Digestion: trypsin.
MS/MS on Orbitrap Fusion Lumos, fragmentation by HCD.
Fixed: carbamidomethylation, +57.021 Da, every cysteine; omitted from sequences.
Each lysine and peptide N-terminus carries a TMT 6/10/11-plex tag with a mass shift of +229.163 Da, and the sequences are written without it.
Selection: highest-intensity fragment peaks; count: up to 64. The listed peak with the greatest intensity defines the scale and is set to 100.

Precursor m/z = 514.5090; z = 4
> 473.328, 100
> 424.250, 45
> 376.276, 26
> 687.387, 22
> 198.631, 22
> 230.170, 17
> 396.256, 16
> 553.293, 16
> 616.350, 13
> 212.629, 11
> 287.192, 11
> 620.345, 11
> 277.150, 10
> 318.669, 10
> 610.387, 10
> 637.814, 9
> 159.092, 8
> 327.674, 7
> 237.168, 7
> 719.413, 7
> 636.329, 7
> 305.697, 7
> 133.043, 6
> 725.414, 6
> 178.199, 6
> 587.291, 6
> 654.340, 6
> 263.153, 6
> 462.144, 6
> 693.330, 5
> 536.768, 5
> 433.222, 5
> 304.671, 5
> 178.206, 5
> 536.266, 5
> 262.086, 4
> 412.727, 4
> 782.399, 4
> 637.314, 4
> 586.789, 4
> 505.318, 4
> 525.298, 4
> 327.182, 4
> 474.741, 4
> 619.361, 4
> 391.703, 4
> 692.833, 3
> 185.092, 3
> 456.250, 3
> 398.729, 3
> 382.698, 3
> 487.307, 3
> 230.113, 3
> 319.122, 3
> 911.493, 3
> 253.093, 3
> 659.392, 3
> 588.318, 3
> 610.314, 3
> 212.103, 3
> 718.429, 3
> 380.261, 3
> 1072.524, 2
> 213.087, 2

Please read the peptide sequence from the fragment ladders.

The precursor is at m/z 514.5090, its charge is 4+, and its neutral mass is 2054.007 Da.

y ladder from the C-terminus, baseline water + proton = 19.018:
y1 376.276: +357.258 = K(+229.16)
y2 473.328: +97.052 = P
y3 610.387: +137.059 = H
y4 725.414: +115.027 = D
y5 911.493: +186.079 = W
MH+ minus the last y ion: 1143.52 = an unread stretch

Series: b; read from: N-terminus; start: a proton (1.007):
b1 287.192: +286.185 = G with the terminal +229.16
b2 424.250: +137.058 = H
b3 553.293: +129.043 = E
b4 654.340: +101.047 = T
b5 782.399: +128.059 = Q

b 782.399 plus y 911.493 differs from the neutral mass plus two protons by 362.13 = an unread stretch

Putting the steps together: GHETQ[gap 362.13]WDHPK. This is not a full sequence.

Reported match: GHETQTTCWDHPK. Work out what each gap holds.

362.13 = TTC[Carbamidomethyl] (calculated 362.126)
The whole peptide comes to 2054.005 Da, against 2054.007 measured.

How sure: 99%
Labelled peaks: Imm-C(cam) at 133.043, Imm-W at 159.092, internal-TQ-H2O at 212.103, b2++ at 212.629, internal-TQ at 230.113, whole tag at 230.170, y2++ at 237.168, internal-DH at 253.093, internal-TC at 262.086, b3++ at 277.150, b1 at 287.192, y3++ at 305.697, b4-H2O++ at 318.669, b4++ at 327.674, y1 at 376.276, b5-H2O++ at 382.698, b5++ at 391.703, a2 at 396.256, b2 at 424.250, b6-H2O++ at 433.222, y5++ at 456.250, internal-CWD at 462.144, y2 at 473.328, a3 at 525.298, y6++ at 536.266, y6++ isotope at 536.768, b3 at 553.293, y7++ at 586.789, y7++ isotope at 587.291, y3 at 610.387, b4-H2O at 636.329, y8++ at 637.314, b4 at 654.340, y9-NH3++ at 692.833, y9-NH3++ isotope at 693.330, y4 at 725.414, b5 at 782.399, y5 at 911.493